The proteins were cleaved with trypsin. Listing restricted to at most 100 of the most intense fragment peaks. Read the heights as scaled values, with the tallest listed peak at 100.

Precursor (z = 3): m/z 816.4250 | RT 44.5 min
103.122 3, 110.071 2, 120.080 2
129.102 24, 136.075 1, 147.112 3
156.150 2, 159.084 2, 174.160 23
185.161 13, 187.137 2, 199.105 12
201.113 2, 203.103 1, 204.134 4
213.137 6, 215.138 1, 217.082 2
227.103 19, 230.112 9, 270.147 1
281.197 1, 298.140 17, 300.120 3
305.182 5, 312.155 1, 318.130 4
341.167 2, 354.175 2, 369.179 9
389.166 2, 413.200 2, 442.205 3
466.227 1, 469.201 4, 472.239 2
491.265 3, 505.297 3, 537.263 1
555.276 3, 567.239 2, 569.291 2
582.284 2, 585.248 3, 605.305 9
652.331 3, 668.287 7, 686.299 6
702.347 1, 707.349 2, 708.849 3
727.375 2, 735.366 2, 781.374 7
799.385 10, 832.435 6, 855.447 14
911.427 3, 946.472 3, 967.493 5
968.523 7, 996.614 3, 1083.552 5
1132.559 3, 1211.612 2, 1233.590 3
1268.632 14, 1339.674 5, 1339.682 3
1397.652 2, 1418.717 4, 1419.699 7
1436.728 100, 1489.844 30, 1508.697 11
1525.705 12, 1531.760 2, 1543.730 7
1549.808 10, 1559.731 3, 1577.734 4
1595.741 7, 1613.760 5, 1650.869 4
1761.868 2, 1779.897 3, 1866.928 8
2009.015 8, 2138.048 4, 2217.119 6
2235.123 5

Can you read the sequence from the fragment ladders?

The precursor is at m/z 816.4250, its charge is 3+, and its neutral mass is 2446.253 Da.

The y series is read from the C-terminus and starts from water plus a proton (19.018):
y1 147.112: +128.094 = K
y2 204.134: +57.022 = G
y3 305.182: +101.048 = T
y4 491.265: +186.083 = W
y5 605.305: +114.040 = N
y7 855.447: +250.142 = possibly H + L/I
y8 968.523: +113.076 = L/I
y9 1083.552: +115.029 = D
y10 1211.612: +128.060 = Q
y11 1268.632: +57.020 = G
y12 1339.674: +71.042 = A
y13 1436.728: +97.054 = P
y14 1549.808: +113.080 = L/I
y15 1650.869: +101.061 = T
y16 1779.897: +129.028 = E
y17 1866.928: +87.031 = S
y19 2009.015: +142.087 = tentatively A + A
y20 2138.048: +129.033 = E
Subtracting the last y ion from MH+: 309.21 = a gap of unknown composition

These steps get as far as [309.21 Da]E[142.087 Da]SETLPAGQDL[250.142 Da]NWTGK, leaving the gaps open. L = Leu or Ile.

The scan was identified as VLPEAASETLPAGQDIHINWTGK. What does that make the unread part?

- VLP: calculated 309.205, observed 309.21
- AA: calculated 142.074, observed 142.087
- HI: calculated 250.143, observed 250.142
The whole peptide comes to 2446.249 Da, against 2446.253 measured.

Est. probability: 99%
Fragment ions: y1 at 147.112 | y2 at 204.134 | y3 at 305.182 | y4 at 491.265 | y5 at 605.305 | y7 at 855.447 | y8 at 968.523 | y9 at 1083.552 | y10 at 1211.612 | y11 at 1268.632 | y12 at 1339.674 | y13 at 1436.728 | y14 at 1549.808 | y15 at 1650.869 | y16 at 1779.897 | y17 at 1866.928 | y19 at 2009.015 | y20 at 2138.048 | y21 at 2235.123 | y1-H2O at 129.102 | y13-H2O at 1418.717 | y13-NH3 at 1419.699 | y16-H2O at 1761.868 | y21-H2O at 2217.119 | a2 at 185.161 | int TL at 215.138 | int SE at 217.082 | int PE at 227.103 | int AAS at 230.112 | int PEA at 298.140 | int SET-H2O at 300.120 | int SET at 318.130 | int PAGQ at 354.175 | int PEAA at 369.179 | int ASET at 389.166 | int PAGQD at 469.201 | int PAGQDI at 582.284 | int PEAASE at 585.248 | H immonium at 110.071